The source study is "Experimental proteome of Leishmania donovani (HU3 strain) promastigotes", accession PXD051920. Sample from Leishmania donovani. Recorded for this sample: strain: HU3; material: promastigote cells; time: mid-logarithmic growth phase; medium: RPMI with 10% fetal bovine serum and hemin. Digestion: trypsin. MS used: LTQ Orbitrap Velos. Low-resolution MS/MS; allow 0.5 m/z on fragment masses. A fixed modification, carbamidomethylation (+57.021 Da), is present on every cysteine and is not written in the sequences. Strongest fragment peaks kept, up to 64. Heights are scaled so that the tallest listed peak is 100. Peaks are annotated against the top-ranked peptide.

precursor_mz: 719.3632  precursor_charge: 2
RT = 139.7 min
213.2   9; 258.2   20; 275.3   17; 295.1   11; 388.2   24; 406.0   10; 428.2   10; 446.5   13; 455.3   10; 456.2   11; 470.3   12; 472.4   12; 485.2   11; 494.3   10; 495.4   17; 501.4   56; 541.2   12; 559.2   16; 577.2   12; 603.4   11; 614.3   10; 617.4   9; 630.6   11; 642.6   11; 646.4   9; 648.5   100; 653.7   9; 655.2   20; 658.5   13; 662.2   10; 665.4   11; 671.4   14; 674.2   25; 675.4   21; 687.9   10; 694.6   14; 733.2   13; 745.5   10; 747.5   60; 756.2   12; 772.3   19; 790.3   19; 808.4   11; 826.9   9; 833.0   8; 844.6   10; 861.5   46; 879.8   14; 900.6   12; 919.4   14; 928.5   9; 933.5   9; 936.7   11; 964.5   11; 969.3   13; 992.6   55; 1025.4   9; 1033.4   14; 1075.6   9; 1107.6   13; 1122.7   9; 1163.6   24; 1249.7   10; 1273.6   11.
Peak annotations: 275.3 -> y2 +QK, 388.2 -> y3 +L, 501.4 -> y4 +L, 648.5 -> y5 +F, 747.5 -> y6 +V, 861.5 -> y7 +N, 992.6 -> y8 +M, 1107.6 -> y9 +D, 577.2 -> b6, 790.3 -> b8 +NV, 1163.6 -> b11 +FLL, 258.2 -> y2-NH3, 428.2 -> b5-H2O, 559.2 -> b6-H2O, 674.2 -> b7-NH3, 772.3 -> b8-H2O, 919.4 -> b9-H2O, 1033.4 -> b10-NH3, 1273.6 -> b12-H2O
Sequences that fit:
1. ADGSDMNVFLLQK - firm
PTMs: none
Calculated mass: 1436.6970 Da
Explained intensity: 52%
Bonds covered: 8 of 12
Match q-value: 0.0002
Stretches of unproven order: A1-S4, Q12-K13